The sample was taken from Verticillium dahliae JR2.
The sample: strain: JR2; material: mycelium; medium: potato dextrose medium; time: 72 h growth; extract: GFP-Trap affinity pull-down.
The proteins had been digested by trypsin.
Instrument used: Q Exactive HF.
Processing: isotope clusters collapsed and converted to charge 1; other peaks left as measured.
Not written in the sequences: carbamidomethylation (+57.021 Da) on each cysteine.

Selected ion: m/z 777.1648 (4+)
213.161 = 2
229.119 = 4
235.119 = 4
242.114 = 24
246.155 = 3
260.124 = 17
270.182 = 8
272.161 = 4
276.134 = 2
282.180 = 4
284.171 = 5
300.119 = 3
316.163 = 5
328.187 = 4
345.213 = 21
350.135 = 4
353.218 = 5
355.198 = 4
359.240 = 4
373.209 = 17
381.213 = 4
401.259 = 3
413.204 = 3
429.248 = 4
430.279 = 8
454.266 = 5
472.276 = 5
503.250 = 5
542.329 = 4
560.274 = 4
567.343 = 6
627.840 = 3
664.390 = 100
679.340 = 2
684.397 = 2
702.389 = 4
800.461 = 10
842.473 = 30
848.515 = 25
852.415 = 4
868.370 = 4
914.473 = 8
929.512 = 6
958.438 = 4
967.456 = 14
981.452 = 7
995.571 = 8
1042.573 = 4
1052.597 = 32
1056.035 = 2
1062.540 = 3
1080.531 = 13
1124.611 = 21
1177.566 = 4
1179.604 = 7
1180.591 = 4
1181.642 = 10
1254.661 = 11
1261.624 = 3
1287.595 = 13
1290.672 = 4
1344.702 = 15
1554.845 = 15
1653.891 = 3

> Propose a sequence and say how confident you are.
TTGIVLDSGDGVTHVVPIYEGFALPHAIAR, 0.99

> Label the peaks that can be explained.
664.390 is y6, 1052.597 is y10, 848.515 is y8, 242.114 is b3-H2O, 345.213 is a4, 373.209 is b4, 260.124 is b3, 1344.702 is y12, 1554.845 is y14, 1181.642 is y11, 995.571 is y9, 270.182 is internal-GIV, 430.279 is y4, 567.343 is y5, 503.250 is internal-PIYE, 284.171 is y5++, 454.266 is b5-H2O, 472.276 is b5, 560.274 is internal-PIYEG, 282.180 is internal-ALP, 229.119 is internal-LD, 272.161 is internal-TGI, 328.187 is internal-VLD, 350.135 is internal-YEG, 359.240 is y3, 355.198 is b4-H2O, 235.119 is internal-PH, 429.248 is internal-FALP, 1653.891 is y15, 246.155 is y2, 1056.035 is b21++, 276.134 is internal-GFA, 213.161 is internal-IV

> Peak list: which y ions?
y2, y3, y4, y5, y6, y8, y9, y10, y11, y12, y14 and y15.

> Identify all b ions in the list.
b3, b4, b5 and b21.

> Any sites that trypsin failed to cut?
No, none.